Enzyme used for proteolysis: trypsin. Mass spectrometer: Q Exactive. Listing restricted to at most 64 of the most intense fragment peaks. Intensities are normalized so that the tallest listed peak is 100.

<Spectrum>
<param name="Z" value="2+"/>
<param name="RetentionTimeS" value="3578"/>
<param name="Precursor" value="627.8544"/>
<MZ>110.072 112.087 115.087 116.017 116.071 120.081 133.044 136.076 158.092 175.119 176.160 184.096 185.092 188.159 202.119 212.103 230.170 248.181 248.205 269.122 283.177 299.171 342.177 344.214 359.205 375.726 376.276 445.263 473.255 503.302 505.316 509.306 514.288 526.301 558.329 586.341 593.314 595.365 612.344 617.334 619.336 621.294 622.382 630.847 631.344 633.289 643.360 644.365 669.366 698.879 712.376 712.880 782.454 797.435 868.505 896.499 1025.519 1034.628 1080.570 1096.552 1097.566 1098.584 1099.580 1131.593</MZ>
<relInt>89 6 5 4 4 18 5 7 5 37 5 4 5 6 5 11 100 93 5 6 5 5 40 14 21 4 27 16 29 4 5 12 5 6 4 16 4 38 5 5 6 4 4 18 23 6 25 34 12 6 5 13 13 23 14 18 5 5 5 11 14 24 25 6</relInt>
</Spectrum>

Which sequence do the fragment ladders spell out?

With a charge of 2+, the precursor at m/z 627.8544 amounts to 1253.694 Da as a neutral molecule.

y series (read from the C-terminus; start 19.018, water plus a proton):
y1 175.119: +156.101 = R
y3 359.205: +184.086 = possibly P + S (order not shown)
y 612.344: +253.139 = possibly P + R (order not shown)
y 669.366: +57.022 = G
y 782.454: +113.088 = L/I
From the end of the y ladder to the whole peptide (MH+): 472.25 = possibly D + Q, or E + N, or G + W, after taking off the terminal +229.16 (order not shown)

From the N-terminus, the b series, with one proton (1.007) as its origin:
b1 344.214: +343.207 = N with the terminal +229.16
b2 473.255: +129.041 = E
b3 586.341: +113.086 = L/I
b4 643.360: +57.019 = G
b6 797.435: +154.075 = possibly G + P (order not shown)
b7 896.499: +99.064 = V
b9 1080.570: +184.071 = possibly P + S (order not shown)
MH+ minus water minus the last b ion: 156.12 = R

So far the sequence reads [+229.1629]-NELG{154.075}V{184.071}R, with masses in place of the unread parts. L stands for leucine or isoleucine, which have the same mass.

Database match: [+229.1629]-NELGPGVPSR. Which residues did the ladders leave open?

154.075: PG, 154.074 by calculation
184.071: PS, 184.085 by calculation
Calculated mass 1253.693 Da; observed 1253.694 Da.

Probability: 99%
Labelled peaks:
mz,ion
175.119,y1+
359.205,y3+
612.344,y6+
669.366,y7+
782.454,y8+
344.214,b1+
473.255,b2+
586.341,b3+
643.360,b4+
797.435,b6+
896.499,b7+
1080.570,b9+
158.092,y1-NH3+
342.177,y3-NH3+
445.263,a2+
868.505,a7+
619.336,prec-NH3++
212.103,int. GPG
112.087,imm R-NH3
230.170,whole tag